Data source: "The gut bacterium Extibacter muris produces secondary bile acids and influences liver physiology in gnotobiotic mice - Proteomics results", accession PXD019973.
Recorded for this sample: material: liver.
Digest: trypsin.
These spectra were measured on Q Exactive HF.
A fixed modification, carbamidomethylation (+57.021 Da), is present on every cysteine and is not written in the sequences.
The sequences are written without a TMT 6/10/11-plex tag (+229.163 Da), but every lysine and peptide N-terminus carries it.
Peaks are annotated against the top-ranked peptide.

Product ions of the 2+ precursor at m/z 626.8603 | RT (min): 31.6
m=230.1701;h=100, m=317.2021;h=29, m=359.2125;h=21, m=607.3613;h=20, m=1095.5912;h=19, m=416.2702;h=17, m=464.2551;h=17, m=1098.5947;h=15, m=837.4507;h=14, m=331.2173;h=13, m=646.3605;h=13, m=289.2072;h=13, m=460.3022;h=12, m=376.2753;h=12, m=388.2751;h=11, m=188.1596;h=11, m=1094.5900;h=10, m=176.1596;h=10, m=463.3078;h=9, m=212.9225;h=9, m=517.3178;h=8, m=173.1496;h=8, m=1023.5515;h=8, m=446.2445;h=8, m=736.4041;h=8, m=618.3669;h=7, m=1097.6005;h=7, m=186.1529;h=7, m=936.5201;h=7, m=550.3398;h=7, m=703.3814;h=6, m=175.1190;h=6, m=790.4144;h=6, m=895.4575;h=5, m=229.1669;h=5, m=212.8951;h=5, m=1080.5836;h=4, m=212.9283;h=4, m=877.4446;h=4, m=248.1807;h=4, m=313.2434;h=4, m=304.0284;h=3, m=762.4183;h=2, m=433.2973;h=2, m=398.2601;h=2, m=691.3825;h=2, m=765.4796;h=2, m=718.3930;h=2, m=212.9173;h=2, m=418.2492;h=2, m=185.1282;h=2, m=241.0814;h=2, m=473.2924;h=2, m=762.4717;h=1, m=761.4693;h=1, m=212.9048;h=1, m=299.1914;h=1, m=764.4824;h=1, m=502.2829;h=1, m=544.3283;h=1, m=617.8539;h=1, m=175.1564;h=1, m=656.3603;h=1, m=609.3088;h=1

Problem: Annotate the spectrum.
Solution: 376.2753 y1+, 463.3078 y2+, 550.3398 y3+, 607.3613 y4+, 736.4041 y5+, 837.4507 y6+, 936.5201 y7+, 317.2021 b1+, 416.2702 b2+, 517.3178 b3+, 646.3605 b4+, 703.3814 b5+, 790.4144 b6+, 877.4446 b7+, 718.3930 y5-H2O+, 398.2601 b2-H2O+, 289.2072 a1+, 388.2751 a2+, 618.3669 a4+, 762.4183 a6+, 617.8539 parent-H2O++, 230.1701 intact tag

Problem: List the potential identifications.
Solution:
1. SVTEGSSK	almost certain

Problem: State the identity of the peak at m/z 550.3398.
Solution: Identity of m/z 550.3398: y3+ - the last 3 residues (SSK), charge 1+.